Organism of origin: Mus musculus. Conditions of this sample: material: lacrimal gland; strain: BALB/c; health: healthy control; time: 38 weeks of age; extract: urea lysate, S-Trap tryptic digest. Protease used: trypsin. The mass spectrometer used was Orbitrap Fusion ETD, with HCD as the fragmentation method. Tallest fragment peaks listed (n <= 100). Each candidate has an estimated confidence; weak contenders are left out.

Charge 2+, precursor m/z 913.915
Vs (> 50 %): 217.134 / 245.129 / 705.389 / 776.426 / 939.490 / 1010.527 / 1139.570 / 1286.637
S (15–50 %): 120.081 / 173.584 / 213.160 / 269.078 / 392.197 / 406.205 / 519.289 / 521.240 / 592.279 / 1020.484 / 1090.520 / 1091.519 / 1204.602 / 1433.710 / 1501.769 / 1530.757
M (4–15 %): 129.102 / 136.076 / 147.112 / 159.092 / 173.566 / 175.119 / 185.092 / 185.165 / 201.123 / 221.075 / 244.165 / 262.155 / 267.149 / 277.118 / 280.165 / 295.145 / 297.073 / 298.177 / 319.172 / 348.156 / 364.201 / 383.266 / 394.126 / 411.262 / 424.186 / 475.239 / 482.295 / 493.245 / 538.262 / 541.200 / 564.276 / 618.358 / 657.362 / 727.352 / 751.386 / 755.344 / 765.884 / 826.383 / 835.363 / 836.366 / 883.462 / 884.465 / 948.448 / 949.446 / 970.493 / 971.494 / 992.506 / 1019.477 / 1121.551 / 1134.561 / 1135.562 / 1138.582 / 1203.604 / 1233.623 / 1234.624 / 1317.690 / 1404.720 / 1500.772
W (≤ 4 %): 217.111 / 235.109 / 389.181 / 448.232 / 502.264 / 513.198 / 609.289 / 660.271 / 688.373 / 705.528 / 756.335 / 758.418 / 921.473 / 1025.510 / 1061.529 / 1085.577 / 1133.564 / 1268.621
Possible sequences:
* C(+45.99)FPFFEAYASVLSGSR	0.99
Formula: C84H119N19O23S2 | Intensity explained: 69% | Source protein: ABPBG7 (Scgb2b7, D3YYY1) | Position in protein: 24-39 | Protein's organism: Mus musculus
Matched peaks: 120.081 -> immonium F, 136.076 -> immonium Y, 175.119 -> y1, 185.165 -> VL-CO internal, 201.123 -> LS internal, 213.160 -> VL internal, 217.134 -> FP-CO internal, 235.109 -> AY internal, 245.129 -> FP internal, 267.149 -> FF-CO internal, 269.078 -> a2, 277.118 -> FE internal, 295.145 -> FF internal, 297.073 -> b2, 319.172 -> y3, 348.156 -> FEA internal, 389.181 -> y4-NH3, 392.197 -> FPF internal, 394.126 -> b3, 406.205 -> y4, 424.186 -> FFE internal, 502.264 -> y5-NH3, 519.289 -> y5, 521.240 -> PFFE internal, 592.279 -> PFFEA internal, 618.358 -> y6, 705.389 -> y7, 755.344 -> PFFEAY internal, 758.418 -> y8-H2O, 765.884 -> y14++, 776.426 -> y8, 921.473 -> y9-H2O, 939.490 -> y9, 1010.527 -> y10, 1121.551 -> y11-H2O, 1139.570 -> y11, 1268.621 -> y12-H2O, 1286.637 -> y12, 1433.710 -> y13, 1530.757 -> y14